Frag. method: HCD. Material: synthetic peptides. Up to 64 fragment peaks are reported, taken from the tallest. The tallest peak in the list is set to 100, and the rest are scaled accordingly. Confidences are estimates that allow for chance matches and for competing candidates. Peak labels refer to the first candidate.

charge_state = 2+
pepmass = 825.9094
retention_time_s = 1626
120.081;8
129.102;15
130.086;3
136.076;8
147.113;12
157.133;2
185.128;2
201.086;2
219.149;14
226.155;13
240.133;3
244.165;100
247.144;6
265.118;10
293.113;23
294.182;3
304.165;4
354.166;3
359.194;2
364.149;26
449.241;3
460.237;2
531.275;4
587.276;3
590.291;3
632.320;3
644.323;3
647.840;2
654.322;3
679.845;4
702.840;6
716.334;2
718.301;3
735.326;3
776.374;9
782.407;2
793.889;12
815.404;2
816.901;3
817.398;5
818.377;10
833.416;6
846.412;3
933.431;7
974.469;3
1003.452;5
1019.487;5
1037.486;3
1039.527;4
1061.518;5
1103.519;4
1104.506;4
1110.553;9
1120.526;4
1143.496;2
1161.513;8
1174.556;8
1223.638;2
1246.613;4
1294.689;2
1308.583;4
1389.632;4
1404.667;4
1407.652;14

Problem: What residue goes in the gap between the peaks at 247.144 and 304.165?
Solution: Gap: 57.021 | Match: glycine (G) | Residue mass: 57.021

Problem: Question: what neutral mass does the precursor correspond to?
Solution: (m/z − 1.00728) × 2 = 1649.804 Da.

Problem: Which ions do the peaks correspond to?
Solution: 147.113 -> y1 +K | 244.165 -> y2 +P | 359.194 -> y3 +D | 460.237 -> y4 +T | 531.275 -> y5 +A | 632.320 -> y6 +T | 933.431 -> y8 +DW | 1061.518 -> y9 +K | 1246.613 -> y11 +GQ | 1404.667 -> y13 +GT | 702.840 -> y13++ | 776.374 -> y14++ +F | 247.144 -> b2 +VF | 304.165 -> b3 +G | 590.291 -> b6 +TGQ | 833.416 -> b8 +KD | 1019.487 -> b9 +W | 1407.652 -> b13 | 129.102 -> y1-H2O | 130.086 -> y1-NH3 | 226.155 -> y2-H2O | 815.404 -> b8-H2O | 1103.519 -> b10-NH3 | 1174.556 -> b11-NH3 | 1389.632 -> b13-H2O | 219.149 -> a2 | 816.901 -> precursor-H2O++ | 817.398 -> precursor-NH3++ | 120.081 -> imm F

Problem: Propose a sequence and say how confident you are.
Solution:
1) VFGTGQKDWTATDPK: secure

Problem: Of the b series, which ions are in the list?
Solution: b2, b3, b6, b8, b9 and b13.

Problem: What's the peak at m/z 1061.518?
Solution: Identity of m/z 1061.518: y9 - the last 9 residues (KDWTATDPK), charge 1+.

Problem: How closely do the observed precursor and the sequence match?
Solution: Computed m/z 825.9097, giving -0.4 ppm error.

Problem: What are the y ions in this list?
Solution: y1, y2, y3, y4, y5, y6, y8, y9, y11, y13 and y14.